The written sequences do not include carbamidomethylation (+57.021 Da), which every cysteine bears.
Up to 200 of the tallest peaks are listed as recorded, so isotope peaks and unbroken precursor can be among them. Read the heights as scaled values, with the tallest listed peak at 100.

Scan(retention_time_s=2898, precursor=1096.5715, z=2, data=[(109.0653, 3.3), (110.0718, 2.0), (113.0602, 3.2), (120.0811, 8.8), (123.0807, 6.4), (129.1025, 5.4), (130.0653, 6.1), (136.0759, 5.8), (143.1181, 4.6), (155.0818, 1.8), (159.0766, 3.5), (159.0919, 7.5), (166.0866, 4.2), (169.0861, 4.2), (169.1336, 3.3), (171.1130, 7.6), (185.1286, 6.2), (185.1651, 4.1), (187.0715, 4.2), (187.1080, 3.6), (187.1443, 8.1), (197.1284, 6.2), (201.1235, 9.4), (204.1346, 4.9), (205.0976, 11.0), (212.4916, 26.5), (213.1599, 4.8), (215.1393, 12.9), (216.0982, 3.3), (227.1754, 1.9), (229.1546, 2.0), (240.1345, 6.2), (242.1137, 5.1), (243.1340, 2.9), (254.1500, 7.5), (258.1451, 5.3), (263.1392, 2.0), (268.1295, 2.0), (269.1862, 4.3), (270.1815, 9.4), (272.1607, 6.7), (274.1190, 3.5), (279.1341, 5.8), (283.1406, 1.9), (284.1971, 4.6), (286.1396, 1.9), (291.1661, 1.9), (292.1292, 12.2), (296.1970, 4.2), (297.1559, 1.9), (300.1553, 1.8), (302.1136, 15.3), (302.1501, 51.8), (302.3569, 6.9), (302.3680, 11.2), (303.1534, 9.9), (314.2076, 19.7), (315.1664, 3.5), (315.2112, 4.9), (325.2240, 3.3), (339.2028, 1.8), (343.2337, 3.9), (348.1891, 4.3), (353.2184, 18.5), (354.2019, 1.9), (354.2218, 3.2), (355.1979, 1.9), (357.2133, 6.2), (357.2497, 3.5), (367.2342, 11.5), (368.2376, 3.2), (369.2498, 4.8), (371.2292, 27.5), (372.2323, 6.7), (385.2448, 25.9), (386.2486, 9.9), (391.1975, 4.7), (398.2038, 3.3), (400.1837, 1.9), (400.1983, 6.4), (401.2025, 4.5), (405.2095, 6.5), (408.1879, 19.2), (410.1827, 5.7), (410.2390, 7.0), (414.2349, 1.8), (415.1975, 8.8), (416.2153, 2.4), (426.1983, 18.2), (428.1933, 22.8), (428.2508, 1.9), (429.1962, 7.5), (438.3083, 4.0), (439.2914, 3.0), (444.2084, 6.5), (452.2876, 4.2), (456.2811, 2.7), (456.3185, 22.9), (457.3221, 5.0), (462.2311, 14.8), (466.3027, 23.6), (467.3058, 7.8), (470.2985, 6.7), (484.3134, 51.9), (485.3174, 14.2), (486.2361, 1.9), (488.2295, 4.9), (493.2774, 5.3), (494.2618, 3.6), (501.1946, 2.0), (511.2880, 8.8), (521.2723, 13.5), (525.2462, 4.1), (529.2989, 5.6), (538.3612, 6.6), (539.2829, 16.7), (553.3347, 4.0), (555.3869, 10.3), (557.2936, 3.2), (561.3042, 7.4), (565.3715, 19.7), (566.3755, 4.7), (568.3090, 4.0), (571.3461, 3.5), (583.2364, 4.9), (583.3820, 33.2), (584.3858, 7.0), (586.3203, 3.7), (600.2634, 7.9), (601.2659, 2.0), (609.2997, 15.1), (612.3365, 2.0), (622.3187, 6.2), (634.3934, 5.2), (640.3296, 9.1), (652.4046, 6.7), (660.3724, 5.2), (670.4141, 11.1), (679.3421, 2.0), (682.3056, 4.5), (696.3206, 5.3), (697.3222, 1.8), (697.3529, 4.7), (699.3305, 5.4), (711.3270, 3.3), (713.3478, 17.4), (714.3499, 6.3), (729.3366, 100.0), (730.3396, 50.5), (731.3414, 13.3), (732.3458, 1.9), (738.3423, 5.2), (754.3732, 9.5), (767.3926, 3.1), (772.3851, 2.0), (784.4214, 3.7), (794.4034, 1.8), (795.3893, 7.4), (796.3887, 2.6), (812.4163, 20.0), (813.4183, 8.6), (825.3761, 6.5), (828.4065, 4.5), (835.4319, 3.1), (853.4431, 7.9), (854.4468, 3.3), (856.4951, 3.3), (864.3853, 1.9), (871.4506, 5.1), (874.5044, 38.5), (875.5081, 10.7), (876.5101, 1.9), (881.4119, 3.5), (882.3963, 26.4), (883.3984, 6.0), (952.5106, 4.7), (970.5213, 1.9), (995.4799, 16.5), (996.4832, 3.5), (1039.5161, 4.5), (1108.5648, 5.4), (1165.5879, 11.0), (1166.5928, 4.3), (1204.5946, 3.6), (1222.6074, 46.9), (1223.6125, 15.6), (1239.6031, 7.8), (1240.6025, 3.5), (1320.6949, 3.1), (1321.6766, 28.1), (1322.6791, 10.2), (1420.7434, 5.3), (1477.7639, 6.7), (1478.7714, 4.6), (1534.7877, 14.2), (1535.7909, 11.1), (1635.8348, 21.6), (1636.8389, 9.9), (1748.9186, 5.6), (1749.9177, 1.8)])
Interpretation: EGVGTITGGVVGGLLGSQ[+0.9840]FGGGSGK
ID confidence: 90%
Molecular formula: C94H154N26O34
Mass error: +7.5 ppm
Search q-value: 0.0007
Observed mass: 2191.128 Da
Annotated peaks: 120.0811 -> F immonium | 129.1025 -> y1-18 | 159.0766 -> a2 | 187.0715 -> b2 | 187.1080 -> y2-17 | 204.1346 -> y2 | 216.0982 -> internal TGG | 254.1500 -> internal GTI-18 | 258.1451 -> a3 | 268.1295 -> b3-18 | 272.1607 -> internal GTI | 284.1971 -> internal GLL | 286.1396 -> b3 | 291.1661 -> y3 | 315.1664 -> internal GVGT | 348.1891 -> y4 | 371.2292 -> internal VGTI | 372.2323 -> internal VGTI isotope | 405.2095 -> y5 | 416.2153 -> a5 | 426.1983 -> b5-18 | 444.2084 -> b5 | 462.2311 -> y6 | 529.2989 -> a6 | 539.2829 -> b6-18 | 557.2936 -> b6 | 609.2997 -> y7 | 640.3296 -> b7-18 | 697.3529 -> b8-18 | 738.3423 -> y8 | 754.3732 -> b9-18 | 772.3851 -> b9 | 825.3761 -> y9 | 853.4431 -> b10-18 | 854.4468 -> b10-18 isotope | 864.3853 -> y10-18 | 871.4506 -> b10 | 882.3963 -> y10 | 883.3984 -> y10 isotope | 952.5106 -> b11-18 | 970.5213 -> b11 | 995.4799 -> y11 | 996.4832 -> y11 isotope | 1108.5648 -> y12 | 1165.5879 -> y13 | 1166.5928 -> y13 isotope | 1204.5946 -> y14-18 | 1222.6074 -> y14 | 1223.6125 -> y14 isotope | 1321.6766 -> y15 | 1322.6791 -> y15 isotope | 1420.7434 -> y16 | 1477.7639 -> y17 | 1478.7714 -> y17 isotope | 1534.7877 -> y18 | 1535.7909 -> y18 isotope | 1635.8348 -> y19 | 1636.8389 -> y19 isotope | 1748.9186 -> y20 | 1749.9177 -> y20 isotope

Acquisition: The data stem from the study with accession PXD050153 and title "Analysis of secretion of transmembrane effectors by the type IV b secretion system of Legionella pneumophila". The origin of the sample is Legionella pneumophila. Protein cleavage by trypsin. Data were collected with HCD fragmentation on Q Exactive.